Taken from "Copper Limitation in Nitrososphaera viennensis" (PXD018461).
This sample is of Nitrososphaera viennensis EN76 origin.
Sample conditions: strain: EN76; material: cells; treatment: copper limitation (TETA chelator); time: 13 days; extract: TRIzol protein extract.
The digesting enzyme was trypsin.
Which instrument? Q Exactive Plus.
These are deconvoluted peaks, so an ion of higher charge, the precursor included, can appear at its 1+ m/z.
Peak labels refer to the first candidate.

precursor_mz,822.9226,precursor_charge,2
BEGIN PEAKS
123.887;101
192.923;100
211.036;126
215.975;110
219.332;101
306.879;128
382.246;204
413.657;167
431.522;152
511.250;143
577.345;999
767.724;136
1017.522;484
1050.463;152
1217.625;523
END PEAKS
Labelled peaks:
577.35: y5+
1017.52: y8+
1217.63: y10+
511.25: b6-H2O+
Best hit: EGIGATVYYNPPVHK
P(correct): 0.60
Neutral mass: 1643.831 Da